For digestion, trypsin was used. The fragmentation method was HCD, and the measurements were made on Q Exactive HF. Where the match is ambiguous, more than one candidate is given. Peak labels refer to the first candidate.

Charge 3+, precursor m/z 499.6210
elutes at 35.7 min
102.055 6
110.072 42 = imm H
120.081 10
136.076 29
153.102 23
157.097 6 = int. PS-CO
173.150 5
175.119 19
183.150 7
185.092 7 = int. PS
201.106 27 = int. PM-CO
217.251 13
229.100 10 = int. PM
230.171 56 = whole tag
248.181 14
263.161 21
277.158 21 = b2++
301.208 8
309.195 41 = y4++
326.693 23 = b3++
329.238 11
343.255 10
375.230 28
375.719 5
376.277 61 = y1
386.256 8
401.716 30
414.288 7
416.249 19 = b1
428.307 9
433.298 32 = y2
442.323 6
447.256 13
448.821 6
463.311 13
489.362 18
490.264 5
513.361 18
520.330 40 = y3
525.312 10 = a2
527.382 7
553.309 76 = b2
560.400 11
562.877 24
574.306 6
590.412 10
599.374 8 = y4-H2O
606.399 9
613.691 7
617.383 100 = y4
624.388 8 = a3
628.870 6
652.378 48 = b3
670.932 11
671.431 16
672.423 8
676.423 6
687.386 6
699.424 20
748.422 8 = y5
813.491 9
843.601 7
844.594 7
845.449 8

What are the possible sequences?
[TMT6plex]-WHVPMPSGK[TMT6plex]
Confidence: 0.99
Lower-ranked matches: none

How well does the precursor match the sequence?
A theoretical m/z of 499.6198 puts the error at +2.4 ppm.

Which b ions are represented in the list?
b1, b2 and b3.

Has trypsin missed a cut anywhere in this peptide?
The peptide contains none.